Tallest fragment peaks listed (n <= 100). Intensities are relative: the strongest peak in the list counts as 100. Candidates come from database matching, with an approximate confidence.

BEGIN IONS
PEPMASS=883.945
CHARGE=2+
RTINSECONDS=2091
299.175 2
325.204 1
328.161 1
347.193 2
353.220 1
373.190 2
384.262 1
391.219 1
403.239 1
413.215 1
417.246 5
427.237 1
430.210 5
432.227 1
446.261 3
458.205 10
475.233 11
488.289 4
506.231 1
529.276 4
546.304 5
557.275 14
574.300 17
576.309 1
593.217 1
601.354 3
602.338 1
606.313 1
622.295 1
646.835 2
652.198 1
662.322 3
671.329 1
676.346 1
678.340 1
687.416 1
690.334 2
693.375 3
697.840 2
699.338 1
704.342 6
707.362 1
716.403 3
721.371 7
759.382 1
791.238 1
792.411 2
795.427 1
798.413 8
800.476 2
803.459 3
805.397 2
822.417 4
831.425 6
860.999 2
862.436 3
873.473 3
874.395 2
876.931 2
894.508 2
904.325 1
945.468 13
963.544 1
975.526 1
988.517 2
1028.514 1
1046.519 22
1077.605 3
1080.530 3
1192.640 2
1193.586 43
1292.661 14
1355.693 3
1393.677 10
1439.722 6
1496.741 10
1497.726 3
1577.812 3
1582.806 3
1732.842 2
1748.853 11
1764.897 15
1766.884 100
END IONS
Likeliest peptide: GNVGFVFTNDDLAEIR
Certainty: near certain, 99%
Monoisotopic mass: 1765.8635 Da | Intensity explained: 70% | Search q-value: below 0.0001 | Measured neutral mass: 1765.875 Da | Residues the ladder does not order: G1-N2, D11-L12, E14-R16
Matched peaks: 1766.884 is precursor | 1193.586 is y10 | 1046.519 is y9 | 574.300 is b6 | 557.275 is b6-NH3 | 1292.661 is y11 | 945.468 is y8 | 475.233 is b5 | 458.205 is b5-NH3 | 1496.741 is y13 | 798.413 is y14^2+ | 721.371 is b7 | 831.425 is y7 | 1439.722 is y12 | 704.342 is b7-NH3 | 546.304 is a6 | 417.246 is y3 | 822.417 is b8 | 488.289 is y4 | 693.375 is a7 | 716.403 is y6 | 1577.812 is y14-H2O | 646.835 is y11^2+ | 805.397 is b8-NH3 | 1028.514 is y9-H2O | 328.161 is b4 | 403.239 is internal VGFV

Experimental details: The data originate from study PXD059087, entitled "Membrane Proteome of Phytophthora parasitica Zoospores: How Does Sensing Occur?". The sample was taken from Phytophthora nicotianae. Recorded for this sample: material: zoospore flagella membrane fraction; time: zoospore stage; medium: V8 liquid medium, then 2% water agar for 7 days, zoospores released in water; extract: membrane-enriched (Mem-PER), SDS-PAGE gel band in-gel tryptic digest. The enzyme used for digestion was trypsin. Data acquired on timsTOF Pro.